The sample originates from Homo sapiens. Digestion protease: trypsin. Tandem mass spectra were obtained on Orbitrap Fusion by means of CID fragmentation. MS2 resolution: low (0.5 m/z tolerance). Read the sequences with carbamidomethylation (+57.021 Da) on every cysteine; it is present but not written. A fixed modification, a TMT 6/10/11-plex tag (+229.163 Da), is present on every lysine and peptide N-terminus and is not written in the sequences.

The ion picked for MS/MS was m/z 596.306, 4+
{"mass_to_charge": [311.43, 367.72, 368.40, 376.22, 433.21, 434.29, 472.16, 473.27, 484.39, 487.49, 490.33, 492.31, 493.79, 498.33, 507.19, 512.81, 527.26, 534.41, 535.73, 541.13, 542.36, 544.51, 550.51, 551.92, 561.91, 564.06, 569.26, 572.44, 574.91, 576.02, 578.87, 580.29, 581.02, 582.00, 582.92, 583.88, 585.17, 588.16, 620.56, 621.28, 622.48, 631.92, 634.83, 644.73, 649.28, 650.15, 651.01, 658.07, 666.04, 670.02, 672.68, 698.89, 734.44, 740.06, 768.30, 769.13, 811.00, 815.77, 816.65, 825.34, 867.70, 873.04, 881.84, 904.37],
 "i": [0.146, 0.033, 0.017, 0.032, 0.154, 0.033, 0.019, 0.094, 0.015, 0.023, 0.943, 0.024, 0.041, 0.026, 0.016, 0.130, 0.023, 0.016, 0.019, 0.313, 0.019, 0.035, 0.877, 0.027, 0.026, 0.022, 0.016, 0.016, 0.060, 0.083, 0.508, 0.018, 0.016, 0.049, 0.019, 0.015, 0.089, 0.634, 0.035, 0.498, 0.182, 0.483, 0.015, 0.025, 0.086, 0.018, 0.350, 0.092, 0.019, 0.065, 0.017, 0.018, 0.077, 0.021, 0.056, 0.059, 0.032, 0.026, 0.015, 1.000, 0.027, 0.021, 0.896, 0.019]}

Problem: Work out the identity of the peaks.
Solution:
mz,ion
376.22,y_3 +SNR
433.21,y_4 +G
490.33,y_5 +G
621.28,y_6 +M
311.43,y_6++
734.44,y_7 +I
367.72,y_7++
585.17,y_11++
740.06,b_10++
512.81,b_11+++ +G
825.34,b_12++ +L
550.51,b_12+++
881.84,b_13++ +I
651.01,b_15+++ +MG
473.27,y_5-NH3
576.02,y_11-H2O++
649.28,b_9-H2O++
434.29,y_4 isotope
622.48,y_6 isotope

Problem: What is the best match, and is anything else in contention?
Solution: ELMTHHVHTYGLIMGGSNR
Posterior probability: 0.99

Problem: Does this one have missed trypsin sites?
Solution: None present.

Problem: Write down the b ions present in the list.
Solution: b10, b11, b12, b13 and b15.

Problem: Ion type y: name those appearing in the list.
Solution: y3, y4, y5, y6, y7 and y11.